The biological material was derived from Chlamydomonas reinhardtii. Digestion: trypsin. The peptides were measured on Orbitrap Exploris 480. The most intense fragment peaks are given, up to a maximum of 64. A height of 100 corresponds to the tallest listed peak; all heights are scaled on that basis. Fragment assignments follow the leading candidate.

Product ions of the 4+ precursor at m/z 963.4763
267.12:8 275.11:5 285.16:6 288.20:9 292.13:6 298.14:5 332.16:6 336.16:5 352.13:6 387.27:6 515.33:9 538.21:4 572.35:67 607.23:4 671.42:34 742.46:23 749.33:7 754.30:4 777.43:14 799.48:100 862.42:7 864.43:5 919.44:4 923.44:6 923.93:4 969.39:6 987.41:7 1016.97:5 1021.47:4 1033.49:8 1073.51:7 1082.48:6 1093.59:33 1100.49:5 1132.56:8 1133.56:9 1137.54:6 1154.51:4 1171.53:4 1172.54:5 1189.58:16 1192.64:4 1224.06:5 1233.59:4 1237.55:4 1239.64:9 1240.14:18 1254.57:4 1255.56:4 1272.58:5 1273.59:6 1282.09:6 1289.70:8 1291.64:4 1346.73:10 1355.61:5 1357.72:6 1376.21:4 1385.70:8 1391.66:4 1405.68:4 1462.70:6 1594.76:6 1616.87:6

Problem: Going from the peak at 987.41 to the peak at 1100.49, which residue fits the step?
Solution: Between the peaks lies a gap of 113.08, matching leucine or isoleucine (L/I), for which the residue mass is 113.08.

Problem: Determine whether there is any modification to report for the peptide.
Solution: No, none.

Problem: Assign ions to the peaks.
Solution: 288.20 y2, 387.27 y3, 515.33 y4, 572.35 y5, 671.42 y6, 742.46 y7, 799.48 y8, 1093.59 y10, 1289.70 y12, 1346.73 y13, 1616.87 y16, 1239.64 y23++, 1376.21 y26++, 336.16 b3, 538.21 b5, 987.41 b9, 1100.49 b10, 1171.53 b11, 1272.58 b12, 607.23 b6-H2O, 754.30 b7-H2O, 969.39 b9-H2O, 1082.48 b10-H2O, 1154.51 b11-NH3, 1254.57 b12-H2O, 1355.61 b13-H2O, 285.16 int(LGN), 292.13 int(YGA), 298.14 int(PAE), 352.13 int(MYG), 749.33 int(PAEWQH), 1172.54 b11 13C, 1240.14 y23++ 13C, 1255.56 b12-H2O 13C, 1273.59 b12 13C

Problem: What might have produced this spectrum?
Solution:
1. AYTDSSFNTLATTPAEWQHLGNVGPVMYGAVGQVIR | secure, 99%